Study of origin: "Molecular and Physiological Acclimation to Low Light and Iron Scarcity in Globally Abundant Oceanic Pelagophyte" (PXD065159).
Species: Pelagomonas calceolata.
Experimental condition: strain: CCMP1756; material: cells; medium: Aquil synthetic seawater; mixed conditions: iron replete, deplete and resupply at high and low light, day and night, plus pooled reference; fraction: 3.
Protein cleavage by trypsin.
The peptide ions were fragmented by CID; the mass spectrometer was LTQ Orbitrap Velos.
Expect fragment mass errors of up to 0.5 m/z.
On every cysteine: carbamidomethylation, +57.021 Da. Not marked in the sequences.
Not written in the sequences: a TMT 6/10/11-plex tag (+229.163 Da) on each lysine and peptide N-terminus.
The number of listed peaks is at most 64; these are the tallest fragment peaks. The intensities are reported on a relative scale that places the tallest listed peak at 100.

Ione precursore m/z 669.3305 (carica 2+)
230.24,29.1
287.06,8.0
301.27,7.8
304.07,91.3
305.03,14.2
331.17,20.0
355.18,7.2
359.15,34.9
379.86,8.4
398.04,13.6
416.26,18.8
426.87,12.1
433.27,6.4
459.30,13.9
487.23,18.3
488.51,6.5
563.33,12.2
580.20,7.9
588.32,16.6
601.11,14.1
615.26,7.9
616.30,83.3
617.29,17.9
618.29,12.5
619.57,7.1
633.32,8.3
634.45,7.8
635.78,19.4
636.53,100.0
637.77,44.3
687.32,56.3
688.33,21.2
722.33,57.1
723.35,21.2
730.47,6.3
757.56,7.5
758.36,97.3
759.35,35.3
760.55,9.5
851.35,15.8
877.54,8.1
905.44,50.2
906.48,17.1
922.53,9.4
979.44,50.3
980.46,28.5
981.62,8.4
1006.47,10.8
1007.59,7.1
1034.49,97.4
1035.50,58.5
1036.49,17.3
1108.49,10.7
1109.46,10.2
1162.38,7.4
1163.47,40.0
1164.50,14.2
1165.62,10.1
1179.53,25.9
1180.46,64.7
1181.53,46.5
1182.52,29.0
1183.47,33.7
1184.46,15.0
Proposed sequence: EGAEAAFEER
Conf.: 99%
Modified residues: only the fixed ones | Monoisotopic mass: 1336.6462 Da | Backbone bonds with an ion: 9 of 9 | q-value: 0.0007 | Source protein: ABM domain-containing protein (PECAL_4P16510, A0A8J2SP85) | Protein positions: 213-222 | Neutral mass: 1336.646 Da
Peak identities:
- b_8, 1034.49
- b_6, 758.36
- y_2, 304.07
- b_4, 616.30
- b_8 isotope, 1035.50
- y_6, 722.33
- b_5, 687.32
- y_9, 979.44
- b_7, 905.44
- b_9, 1163.47
- b_6 isotope, 759.35
- b_1, 359.15
- y_9 isotope, 980.46
- y_6 isotope, 723.35
- b_5 isotope, 688.33
- a_1, 331.17
- b_2, 416.26
- b_3, 487.23
- b_4 isotope, 617.29
- b_7 isotope, 906.48
- a_4, 588.32
- y_7, 851.35
- b_9 isotope, 1164.50
- a_3, 459.30
- a_8, 1006.47
- y_8, 922.53
- y_5-H2O, 633.32
- y_2-NH3, 287.06
- y_4, 580.20
- y_3, 433.27
- a_6, 730.47